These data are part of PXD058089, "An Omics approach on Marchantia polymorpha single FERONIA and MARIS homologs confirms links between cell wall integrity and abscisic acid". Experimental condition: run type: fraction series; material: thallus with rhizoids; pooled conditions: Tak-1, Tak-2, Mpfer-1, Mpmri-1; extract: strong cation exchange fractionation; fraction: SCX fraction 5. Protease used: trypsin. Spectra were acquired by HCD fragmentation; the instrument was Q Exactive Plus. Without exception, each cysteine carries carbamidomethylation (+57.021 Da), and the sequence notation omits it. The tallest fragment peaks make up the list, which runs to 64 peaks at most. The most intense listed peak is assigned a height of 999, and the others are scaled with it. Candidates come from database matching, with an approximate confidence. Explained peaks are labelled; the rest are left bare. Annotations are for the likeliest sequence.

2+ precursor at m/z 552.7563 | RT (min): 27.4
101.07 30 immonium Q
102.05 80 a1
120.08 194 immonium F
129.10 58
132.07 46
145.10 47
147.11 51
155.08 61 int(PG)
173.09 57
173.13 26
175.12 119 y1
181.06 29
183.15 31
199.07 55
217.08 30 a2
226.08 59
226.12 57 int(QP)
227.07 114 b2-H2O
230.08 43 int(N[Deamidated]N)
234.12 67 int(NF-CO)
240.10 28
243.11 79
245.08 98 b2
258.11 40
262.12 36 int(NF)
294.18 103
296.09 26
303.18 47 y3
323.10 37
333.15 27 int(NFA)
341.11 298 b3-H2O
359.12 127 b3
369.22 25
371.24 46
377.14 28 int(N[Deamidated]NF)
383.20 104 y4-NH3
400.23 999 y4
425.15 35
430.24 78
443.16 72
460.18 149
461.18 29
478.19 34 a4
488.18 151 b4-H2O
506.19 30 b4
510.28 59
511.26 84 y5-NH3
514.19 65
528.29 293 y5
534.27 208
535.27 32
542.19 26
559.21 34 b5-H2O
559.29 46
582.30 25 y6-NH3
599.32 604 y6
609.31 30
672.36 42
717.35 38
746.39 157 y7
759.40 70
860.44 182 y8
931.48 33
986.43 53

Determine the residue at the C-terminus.
Arginine [R].

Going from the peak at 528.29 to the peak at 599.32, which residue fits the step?
Delta = 71.03; match: alanine (A) (residue mass 71.04).

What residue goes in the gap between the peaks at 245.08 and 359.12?
That is a gap of 114.04, so it matches asparagine (N) (residue mass 114.04).

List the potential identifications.
EN[Deamidated]NFAQPGAR [0.95]

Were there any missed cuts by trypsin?
Missed sites: 0.